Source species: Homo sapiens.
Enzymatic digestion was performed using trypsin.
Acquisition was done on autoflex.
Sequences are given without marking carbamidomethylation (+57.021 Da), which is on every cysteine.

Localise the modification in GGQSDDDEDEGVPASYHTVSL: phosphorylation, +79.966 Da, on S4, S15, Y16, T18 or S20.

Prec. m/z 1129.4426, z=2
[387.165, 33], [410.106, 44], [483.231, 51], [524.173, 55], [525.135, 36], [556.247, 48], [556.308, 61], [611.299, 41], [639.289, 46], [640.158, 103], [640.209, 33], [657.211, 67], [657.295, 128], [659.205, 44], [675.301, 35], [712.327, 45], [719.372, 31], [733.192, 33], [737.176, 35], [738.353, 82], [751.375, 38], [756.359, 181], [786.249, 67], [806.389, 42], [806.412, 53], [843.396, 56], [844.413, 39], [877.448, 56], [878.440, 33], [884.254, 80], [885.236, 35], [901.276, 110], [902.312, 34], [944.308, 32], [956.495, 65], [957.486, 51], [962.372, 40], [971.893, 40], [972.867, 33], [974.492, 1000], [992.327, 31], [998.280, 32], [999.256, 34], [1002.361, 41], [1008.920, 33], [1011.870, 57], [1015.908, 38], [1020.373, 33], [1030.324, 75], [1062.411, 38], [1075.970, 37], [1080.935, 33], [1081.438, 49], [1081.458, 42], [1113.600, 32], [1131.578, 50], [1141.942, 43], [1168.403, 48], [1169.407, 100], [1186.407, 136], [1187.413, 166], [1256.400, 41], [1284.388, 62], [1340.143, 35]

Judged by b6 at 640.158, y9 at 974.492 and b12 at 1284.388, the fit is to S4 and not to S15. b6 at 640.158, y9 at 974.492 and b12 at 1284.388 can be explained by S4 but not by Y16. Agreement with b6 at 640.158, y9 at 974.492 and b12 at 1284.388 is found for S4 but not for T18. Assigned site S4: GGQS[+79.9663]DDDEDEGVPASYHTVSL.

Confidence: 0.99
Assigned peaks: 410.106 -> b4 | 525.135 -> b5 | 556.247 -> int(PASYH) | 556.308 -> y5 | 640.158 -> b6 | 657.211 -> b7-H3PO4 | 657.295 -> int(PASYHT) | 719.372 -> y6 | 737.176 -> b7-H2O | 786.249 -> b8-H3PO4 | 877.448 -> y8 | 901.276 -> b9-H3PO4 | 974.492 -> y9 | 999.256 -> b9 | 1011.870 -> b19-NH3++ | 1020.373 -> b19++ | 1030.324 -> b10-H3PO4 | 1186.407 -> b12-H3PO4 | 1187.413 -> b12-H3PO4 isotope | 1256.400 -> a12 | 1284.388 -> b12